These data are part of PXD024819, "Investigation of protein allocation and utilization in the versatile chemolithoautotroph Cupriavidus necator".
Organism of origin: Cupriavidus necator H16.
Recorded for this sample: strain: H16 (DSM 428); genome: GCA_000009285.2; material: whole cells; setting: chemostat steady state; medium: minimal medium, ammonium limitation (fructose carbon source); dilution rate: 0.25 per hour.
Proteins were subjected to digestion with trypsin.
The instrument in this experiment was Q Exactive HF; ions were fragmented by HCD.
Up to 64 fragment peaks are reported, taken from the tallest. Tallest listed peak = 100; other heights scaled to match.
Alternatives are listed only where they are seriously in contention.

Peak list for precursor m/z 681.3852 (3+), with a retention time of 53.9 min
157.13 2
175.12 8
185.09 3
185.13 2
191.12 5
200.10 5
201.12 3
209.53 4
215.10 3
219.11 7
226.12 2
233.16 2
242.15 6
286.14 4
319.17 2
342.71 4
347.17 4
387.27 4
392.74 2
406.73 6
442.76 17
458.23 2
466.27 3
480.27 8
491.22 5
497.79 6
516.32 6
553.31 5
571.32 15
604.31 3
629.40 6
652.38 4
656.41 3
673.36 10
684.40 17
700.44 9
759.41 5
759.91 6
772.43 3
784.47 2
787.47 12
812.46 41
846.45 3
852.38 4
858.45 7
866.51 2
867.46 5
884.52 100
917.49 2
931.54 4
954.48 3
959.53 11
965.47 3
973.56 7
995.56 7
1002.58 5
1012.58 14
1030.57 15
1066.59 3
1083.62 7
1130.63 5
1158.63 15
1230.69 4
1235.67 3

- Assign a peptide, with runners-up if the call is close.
  1. SRDVLLQFAQPSAIELVR, probability 99%

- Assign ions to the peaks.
  y1 175.12
y3 387.27
y4 516.32
y5 629.40
y6 700.44
y7 787.47
y8 884.52
y8++ 442.76
y9 1012.58
y10 1083.62
y11 1230.69
y17+++ 652.38
b4 458.23
b5 571.32
b6 684.40
b6++ 342.71
b7 812.46
b7++ 406.73
b8 959.53
b8++ 480.27
b9 1030.57
b10 1158.63
y8-H2O 866.51
y9-NH3 995.56
y9-H2O++ 497.79
y10-NH3 1066.59
b5-H2O 553.31
a6 656.41
a7 784.47
a8 931.54
a9 1002.58
a10 1130.63
internal-AI-CO 157.13
internal-PS 185.09
internal-AI 185.13
internal-FA-CO 191.12
internal-AQ 200.10
internal-DV 215.10
internal-FA 219.11
internal-QP 226.12
internal-LQ 242.15
internal-QFA 347.17